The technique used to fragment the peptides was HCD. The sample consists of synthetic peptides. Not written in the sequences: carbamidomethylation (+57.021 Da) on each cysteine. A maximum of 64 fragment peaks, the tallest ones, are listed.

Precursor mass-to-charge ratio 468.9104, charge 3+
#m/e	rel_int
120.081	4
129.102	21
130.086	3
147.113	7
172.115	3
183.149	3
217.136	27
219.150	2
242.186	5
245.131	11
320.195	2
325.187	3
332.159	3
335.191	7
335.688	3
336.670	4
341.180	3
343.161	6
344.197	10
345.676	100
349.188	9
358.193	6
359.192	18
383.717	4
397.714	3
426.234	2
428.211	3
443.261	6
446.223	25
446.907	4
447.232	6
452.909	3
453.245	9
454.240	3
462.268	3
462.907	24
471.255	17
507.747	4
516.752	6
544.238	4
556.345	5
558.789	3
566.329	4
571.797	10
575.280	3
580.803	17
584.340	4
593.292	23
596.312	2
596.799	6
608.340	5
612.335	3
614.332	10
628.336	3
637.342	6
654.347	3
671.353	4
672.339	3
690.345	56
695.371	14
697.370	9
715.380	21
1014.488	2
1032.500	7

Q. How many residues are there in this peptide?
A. Length: 13 residues.

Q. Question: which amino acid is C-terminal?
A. Lysine [K].

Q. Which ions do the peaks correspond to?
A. {"Imm-F": 120.081, "y1-H2O": 129.102, "y1-NH3": 130.086, "y1": 147.113, "a2": 217.136, "int LK": 242.186, "b2": 245.131, "int PFS": 332.159, "y6-H2O++": 336.670, "y3-H2O": 341.180, "int PSGT": 343.161, "y6++": 345.676, "b7-H2O++": 349.188, "b7++": 358.193, "y3": 359.192, "b8-H2O++": 397.714, "y4-H2O": 428.211, "y4": 446.223, "precursor-H2O+++": 462.907, "y10-H2O++": 507.747, "y10++": 516.752, "int PFSPD": 544.238, "y11-H2O++": 571.797, "y5-H2O": 575.280, "y11++": 580.803, "y5": 593.292, "b6": 614.332, "y12-H2O++": 628.336, "y12++": 637.342, "y6-H2O": 672.339, "y6": 690.345, "b7-H2O": 697.370, "b7": 715.380, "y10-H2O": 1014.488, "y10": 1032.500}

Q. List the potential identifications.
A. MLKPSGTPFSPDK, 0.99